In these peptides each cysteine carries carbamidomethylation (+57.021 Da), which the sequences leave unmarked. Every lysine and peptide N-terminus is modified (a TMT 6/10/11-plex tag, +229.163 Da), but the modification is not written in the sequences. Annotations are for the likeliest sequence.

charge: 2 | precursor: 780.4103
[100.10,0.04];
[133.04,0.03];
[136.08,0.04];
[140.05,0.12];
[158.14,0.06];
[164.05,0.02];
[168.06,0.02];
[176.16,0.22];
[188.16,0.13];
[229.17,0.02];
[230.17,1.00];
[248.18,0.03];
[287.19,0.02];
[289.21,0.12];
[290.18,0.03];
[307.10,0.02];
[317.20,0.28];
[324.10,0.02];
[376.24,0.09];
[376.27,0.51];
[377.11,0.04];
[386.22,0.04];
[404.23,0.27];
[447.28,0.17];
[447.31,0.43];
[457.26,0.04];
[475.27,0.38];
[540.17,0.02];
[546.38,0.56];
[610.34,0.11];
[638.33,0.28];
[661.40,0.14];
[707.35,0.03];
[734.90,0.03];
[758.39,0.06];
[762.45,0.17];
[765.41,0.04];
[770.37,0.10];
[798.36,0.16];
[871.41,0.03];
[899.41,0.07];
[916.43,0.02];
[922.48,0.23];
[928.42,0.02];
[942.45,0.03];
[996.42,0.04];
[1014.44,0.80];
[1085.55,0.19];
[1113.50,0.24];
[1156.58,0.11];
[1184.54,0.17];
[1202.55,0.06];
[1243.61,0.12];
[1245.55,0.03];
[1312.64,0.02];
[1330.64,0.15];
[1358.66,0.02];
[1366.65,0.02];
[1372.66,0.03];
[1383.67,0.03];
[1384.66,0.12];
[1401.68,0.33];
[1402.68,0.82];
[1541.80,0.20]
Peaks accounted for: 133.04 (immonium C(cam)), 136.08 (immonium Y), 230.17 (cleaved tag), 289.21 (a1), 317.20 (b1), 324.10 (internal YC), 376.24 (a2), 376.27 (y1), 377.11 (internal CTD), 386.22 (b2-H2O), 404.23 (b2), 447.28 (a3), 447.31 (y2), 457.26 (b3-H2O), 475.27 (b3), 540.17 (internal YCTD), 546.38 (y3), 610.34 (a4), 638.33 (b4), 661.40 (y4), 762.45 (y5), 770.37 (a5), 798.36 (b5), 871.41 (a6), 899.41 (b6), 922.48 (y6), 996.42 (b7-H2O), 1014.44 (b7), 1085.55 (y7), 1113.50 (b8), 1156.58 (y8), 1184.54 (b9), 1243.61 (y9)
Best match: SSAYCTDVAK (99%)
Modified residues: only the fixed ones | Calculated monoisotopic mass: 1558.8067 Da | Error: -0.4 ppm | Share of listed intensity explained: 72% | Cleavages seen: 9 of 9 | Protein match: 2-oxoglutarate dehydrogenase complex component E1 (NEMVEDRAFT_v1g189628, A7SGK7) | Species: Nematostella vectensis | Order not fixed by the main ion series: none

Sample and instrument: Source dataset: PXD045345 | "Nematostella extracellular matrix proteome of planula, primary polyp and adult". Organism(s): Nematostella vectensis. Conditions of this sample: material: decellularized mesoglea (extracellular matrix). The proteins underwent trypsin digestion. The instrument used was Q Exactive.